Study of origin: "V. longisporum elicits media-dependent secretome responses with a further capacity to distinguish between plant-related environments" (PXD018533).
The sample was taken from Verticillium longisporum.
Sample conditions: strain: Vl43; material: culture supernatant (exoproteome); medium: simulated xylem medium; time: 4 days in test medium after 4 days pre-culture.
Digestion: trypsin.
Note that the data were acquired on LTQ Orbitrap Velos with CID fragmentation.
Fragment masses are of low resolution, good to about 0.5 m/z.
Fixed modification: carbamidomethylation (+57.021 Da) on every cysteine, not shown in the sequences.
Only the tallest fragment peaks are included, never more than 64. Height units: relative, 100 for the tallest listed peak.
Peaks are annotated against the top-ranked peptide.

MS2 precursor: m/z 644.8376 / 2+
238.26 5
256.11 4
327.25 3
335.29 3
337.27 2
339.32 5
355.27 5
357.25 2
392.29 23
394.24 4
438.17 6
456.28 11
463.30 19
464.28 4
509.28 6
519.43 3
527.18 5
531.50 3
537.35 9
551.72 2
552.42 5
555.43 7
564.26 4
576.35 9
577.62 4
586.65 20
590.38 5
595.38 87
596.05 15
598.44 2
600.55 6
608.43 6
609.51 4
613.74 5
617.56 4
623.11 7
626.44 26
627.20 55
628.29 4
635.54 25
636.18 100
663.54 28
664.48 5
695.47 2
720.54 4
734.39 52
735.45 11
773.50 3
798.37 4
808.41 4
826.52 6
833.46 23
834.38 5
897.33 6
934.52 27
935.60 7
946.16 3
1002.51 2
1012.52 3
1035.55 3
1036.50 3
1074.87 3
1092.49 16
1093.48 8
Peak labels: 636.18 p-H2O 2+, 595.38 y_12 2+, 734.39 y_7, 663.54 y_6, 934.52 y_9, 626.44 b_7, 833.46 y_8, 392.29 y_3, 463.30 y_4, 1092.49 y_11, 735.45 y_7 isotope, 456.28 b_5, 576.35 y_5, 537.35 b_6-H2O, 1093.48 y_11 isotope, 935.60 y_9 isotope, 555.43 b_6, 608.43 b_7-H2O, 826.52 b_9, 355.27 b_4, 834.38 y_8 isotope, 664.48 y_6 isotope, 464.28 y_4 isotope, 808.41 b_9-H2O, 327.25 a_4, 1035.55 y_10, 335.29 y_2, 598.44 a_7, 337.27 b_4-H2O, 695.47 b_8-H2O
Shortlist: {"VPGTTVASLAGCR": "secure, 99%"}
Cleavages seen: 11 of 12 | Precursor neutral mass: 1287.661 Da | Stretches of unproven order: C12-R13